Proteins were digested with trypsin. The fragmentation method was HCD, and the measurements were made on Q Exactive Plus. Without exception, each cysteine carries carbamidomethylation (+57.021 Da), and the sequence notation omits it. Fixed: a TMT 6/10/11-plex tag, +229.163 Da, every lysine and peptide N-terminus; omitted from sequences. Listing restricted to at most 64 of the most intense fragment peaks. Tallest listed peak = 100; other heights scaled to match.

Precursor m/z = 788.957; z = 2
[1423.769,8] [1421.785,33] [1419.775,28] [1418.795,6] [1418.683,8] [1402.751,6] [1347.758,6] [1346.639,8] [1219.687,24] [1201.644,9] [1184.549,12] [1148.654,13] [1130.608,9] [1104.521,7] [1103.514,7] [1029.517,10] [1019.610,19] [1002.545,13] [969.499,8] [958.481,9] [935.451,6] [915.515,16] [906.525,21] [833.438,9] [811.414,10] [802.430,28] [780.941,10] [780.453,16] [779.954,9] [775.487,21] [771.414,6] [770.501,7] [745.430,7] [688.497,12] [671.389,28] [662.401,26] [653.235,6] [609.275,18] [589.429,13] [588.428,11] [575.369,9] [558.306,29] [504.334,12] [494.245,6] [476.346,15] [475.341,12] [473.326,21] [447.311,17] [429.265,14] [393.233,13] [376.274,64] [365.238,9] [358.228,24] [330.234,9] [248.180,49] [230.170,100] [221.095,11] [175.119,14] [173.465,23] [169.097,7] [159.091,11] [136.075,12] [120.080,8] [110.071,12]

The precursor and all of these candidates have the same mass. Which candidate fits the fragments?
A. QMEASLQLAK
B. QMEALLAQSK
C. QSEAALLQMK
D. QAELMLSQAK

Option D, QAELMLSQAK. Count the b and y ions that match: 6 for A, 8 for B, 4 for C and 18 for D.

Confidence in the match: 0.99
Ions assigned:
  230.170 intact tag
  330.234 a1
  358.228 b1
  376.274 y1
  429.265 b2
  447.311 y2
  558.306 b3
  575.369 y3
  662.401 y4
  671.389 b4
  775.487 y5
  779.954 prec-H2O²⁺
  780.453 prec-H2O²⁺ M+1
  802.430 b5
  906.525 y6
  915.515 b6
  1002.545 b7
  1019.610 y7
  1130.608 b8
  1148.654 y8
  1201.644 b9
  1219.687 y9